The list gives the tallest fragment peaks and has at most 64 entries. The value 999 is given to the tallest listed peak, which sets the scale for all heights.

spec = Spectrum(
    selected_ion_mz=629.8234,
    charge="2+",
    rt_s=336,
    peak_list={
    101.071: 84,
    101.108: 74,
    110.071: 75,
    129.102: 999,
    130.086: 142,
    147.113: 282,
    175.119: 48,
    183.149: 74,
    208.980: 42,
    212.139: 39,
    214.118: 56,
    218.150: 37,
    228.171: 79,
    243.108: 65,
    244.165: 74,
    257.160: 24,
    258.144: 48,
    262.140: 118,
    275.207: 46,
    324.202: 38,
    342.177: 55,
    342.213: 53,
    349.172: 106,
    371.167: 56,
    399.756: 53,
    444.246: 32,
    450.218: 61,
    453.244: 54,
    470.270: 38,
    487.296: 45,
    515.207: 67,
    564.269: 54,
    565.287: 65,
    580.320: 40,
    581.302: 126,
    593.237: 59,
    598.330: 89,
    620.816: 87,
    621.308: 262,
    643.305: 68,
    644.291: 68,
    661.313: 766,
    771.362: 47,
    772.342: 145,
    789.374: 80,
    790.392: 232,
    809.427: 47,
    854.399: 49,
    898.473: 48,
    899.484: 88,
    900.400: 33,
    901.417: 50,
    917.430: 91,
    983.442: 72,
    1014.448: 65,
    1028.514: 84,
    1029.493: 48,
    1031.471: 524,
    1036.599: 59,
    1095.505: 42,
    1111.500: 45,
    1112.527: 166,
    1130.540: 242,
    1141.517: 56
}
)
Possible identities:
1. KVNQQPNTSDK 99%
PTMs: none | Formula: C51H87N17O20 | Theoretical neutral mass: 1257.6313 Da | Bond coverage: 9 of 10 | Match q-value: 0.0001 | Source protein: Ubiquitin carboxyl-terminal hydrolase 14 (USP14, P54578) | Taxon: Homo sapiens | Neutral mass: 1257.632 Da | Order not shown by the fragments: P6-N7
Peak assignments:
| m/z | ion |
|---|---|
| 129.10 | y1-H2O |
| 661.31 | y6 |
| 1031.47 | y9 |
| 147.11 | y1 |
| 621.31 | p-NH3^2+ |
| 1130.54 | y10 |
| 1112.53 | b10 |
| 772.34 | y7-NH3 |
| 130.09 | y1-NH3 |
| 581.30 | b5-NH3 |
| 262.14 | y2 |
| 349.17 | y3 |
| 917.43 | y8 |
| 598.33 | b5 |
| 620.82 | p-H2O^2+ |
| 101.07 | immonium Q |
| 789.37 | y7 |
| 228.17 | b2 |
| 101.11 | a1 |
| 644.29 | y6-NH3 |
| 643.31 | y6-H2O |
| 515.21 | int. PNTSD |
| 1014.45 | y9-NH3 |
| 243.11 | int. NQ |
| 450.22 | y4 |
| 214.12 | int. VN |
| 371.17 | int. NQQ |
| 342.18 | int. VNQ |
| 453.24 | b4-NH3 |
| 342.21 | b3 |
| 771.36 | y7-H2O |
| 809.43 | b7 |
| 1095.51 | b10-NH3 |
| 580.32 | b5-H2O |
| 470.27 | b4 |
| 324.20 | b3-H2O |
| 900.40 | y8-NH3 |

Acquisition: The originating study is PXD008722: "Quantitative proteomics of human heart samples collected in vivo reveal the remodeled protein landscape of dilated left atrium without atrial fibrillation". Sample source (organism): Homo sapiens. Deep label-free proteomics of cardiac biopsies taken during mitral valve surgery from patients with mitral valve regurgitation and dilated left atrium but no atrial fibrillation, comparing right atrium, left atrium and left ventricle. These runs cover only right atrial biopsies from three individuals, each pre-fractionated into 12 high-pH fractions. Enzymatic digestion was performed using trypsin. Fragmentation: HCD; instrument: Q Exactive.